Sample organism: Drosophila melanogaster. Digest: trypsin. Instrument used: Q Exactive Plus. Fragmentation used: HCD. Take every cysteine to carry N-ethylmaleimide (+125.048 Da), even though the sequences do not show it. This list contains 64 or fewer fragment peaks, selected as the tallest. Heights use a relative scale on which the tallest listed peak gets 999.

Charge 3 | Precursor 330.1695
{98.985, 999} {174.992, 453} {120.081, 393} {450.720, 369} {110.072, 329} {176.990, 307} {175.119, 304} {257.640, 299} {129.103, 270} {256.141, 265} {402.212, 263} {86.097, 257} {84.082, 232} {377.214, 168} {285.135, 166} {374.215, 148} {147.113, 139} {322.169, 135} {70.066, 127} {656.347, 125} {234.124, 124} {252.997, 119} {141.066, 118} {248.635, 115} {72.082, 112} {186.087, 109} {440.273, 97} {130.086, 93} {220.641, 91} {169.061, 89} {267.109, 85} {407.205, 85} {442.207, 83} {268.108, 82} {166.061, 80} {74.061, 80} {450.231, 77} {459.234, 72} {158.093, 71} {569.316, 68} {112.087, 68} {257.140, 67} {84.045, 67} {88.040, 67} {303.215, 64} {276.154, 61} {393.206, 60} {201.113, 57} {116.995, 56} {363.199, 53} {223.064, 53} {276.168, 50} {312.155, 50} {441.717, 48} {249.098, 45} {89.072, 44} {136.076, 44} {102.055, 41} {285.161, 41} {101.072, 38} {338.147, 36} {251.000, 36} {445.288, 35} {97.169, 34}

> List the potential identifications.
* ANFSEHKR | 99%

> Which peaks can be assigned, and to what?
E-H2O immonium: 84.045
K-NH3 immonium: 84.082
E immonium: 102.055
H immonium: 110.072
R-NH3 immonium: 112.087
F immonium: 120.081
a2: 158.093
b2-NH3: 169.061
y1: 175.119
b2: 186.087
y3++: 220.641
y4-H2O++: 276.154
y4++: 285.161
y2: 303.215
y6-H2O++: 393.206
y6++: 402.212
y3: 440.273
y7-H2O++: 450.231
y7-NH3++: 450.720
y7++: 459.234
y4: 569.316
y5: 656.347